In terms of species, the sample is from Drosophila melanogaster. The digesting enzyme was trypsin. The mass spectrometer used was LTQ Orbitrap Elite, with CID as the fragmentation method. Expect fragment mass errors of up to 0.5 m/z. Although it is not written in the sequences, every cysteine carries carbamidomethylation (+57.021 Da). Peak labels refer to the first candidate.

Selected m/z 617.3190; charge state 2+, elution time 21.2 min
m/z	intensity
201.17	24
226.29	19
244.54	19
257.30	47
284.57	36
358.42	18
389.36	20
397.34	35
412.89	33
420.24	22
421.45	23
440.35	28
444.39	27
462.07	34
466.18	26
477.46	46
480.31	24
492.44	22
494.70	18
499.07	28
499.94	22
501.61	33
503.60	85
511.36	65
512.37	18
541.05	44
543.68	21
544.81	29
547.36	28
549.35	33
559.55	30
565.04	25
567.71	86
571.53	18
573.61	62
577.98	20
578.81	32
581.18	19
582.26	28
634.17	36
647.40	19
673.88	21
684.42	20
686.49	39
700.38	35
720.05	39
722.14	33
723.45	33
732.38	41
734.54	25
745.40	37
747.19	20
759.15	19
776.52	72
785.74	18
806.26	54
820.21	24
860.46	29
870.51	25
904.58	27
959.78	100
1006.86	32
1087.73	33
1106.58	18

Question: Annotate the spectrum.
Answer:
  511.36 y4
  776.52 y6 +HQ
  904.58 y7 +Q
  503.60 y8^2+ +T
  723.45 b6
  860.46 b7 +H
  480.31 b8^2+ +V
  1087.73 b9 +Q
  257.30 y2-H2O
  440.35 b4-H2O
  201.17 a2
  512.37 y4 isotope

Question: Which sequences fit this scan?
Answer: VETQHQHVQK - 99%

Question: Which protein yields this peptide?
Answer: Ataxin-2 homolog (Atx2, Q8SWR8), residues 709 to 718.

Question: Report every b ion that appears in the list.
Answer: b6, b7, b8 and b9.

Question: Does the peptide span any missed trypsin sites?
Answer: Count: 0.